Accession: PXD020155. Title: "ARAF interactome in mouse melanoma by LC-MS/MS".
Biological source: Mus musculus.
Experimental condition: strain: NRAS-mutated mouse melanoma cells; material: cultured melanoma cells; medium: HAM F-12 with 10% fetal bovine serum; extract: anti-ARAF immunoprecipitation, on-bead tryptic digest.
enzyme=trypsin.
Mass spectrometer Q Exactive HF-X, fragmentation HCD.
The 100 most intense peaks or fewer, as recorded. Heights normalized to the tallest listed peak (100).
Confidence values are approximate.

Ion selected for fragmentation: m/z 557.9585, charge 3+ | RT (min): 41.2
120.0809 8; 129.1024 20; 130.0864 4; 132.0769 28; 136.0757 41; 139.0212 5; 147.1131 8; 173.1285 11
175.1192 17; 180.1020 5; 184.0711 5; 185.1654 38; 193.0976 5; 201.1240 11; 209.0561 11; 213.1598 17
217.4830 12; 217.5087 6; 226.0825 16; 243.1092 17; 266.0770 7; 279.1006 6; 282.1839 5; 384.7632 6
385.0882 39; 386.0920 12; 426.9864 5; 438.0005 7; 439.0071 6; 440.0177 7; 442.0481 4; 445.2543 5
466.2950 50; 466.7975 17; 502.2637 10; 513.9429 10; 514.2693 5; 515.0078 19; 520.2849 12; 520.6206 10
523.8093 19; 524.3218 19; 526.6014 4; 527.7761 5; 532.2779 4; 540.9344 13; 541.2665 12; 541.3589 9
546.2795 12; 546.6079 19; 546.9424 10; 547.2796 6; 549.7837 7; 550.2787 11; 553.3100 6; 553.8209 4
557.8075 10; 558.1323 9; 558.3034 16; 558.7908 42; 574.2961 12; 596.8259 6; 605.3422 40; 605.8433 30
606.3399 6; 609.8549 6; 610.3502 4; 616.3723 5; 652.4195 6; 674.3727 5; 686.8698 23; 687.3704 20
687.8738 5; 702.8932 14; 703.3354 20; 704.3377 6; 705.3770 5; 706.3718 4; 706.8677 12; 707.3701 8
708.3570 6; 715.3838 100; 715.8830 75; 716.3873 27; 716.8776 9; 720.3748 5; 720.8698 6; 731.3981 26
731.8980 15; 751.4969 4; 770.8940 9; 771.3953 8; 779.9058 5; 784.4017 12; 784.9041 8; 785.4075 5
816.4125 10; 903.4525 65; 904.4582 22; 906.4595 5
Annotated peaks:
y11 2+ 715.38
y11 2+ M+1 715.88
y7 2+ 466.30
immonium Y 136.08
y9 2+ 605.34
y9 2+ M+1 605.84
y11 2+ M+2 716.39
y10 2+ 686.87
y10 2+ M+1 687.37
y8 2+ 523.81
b2 243.11
y7 2+ M+1 466.80
y1 175.12
b2-NH3 226.08
y11-NH3 2+ 706.87
y12-NH3 2+ 770.89
y4 541.36
y11-NH3 2+ M+1 707.37
y12-NH3 2+ M+1 771.40
y6 2+ 384.76
y9 2+ M+2 606.34
y5-NH3 652.42
y9-NH3 2+ 596.83
y10 2+ M+2 687.87
y11-H2O 2+ 706.37
y6-NH3 751.50
Top candidate: NQGYYDYVKPRLR
Probability: 0.99
Formula: C76H114N22O21
Theoretical neutral mass: 1670.8529 Da
Error: +0.5 ppm
Matched intensity: 40%
Protein: 2-oxoglutarate dehydrogenase complex component E1 (Ogdh, Q60597)
Location: 962-974
Taxon: Mus musculus
Probably co-isolated: LVSLEEAQAR (2+), giving b2 213.16, y4 445.25, y5 574.30, y6 703.34, y8 903.45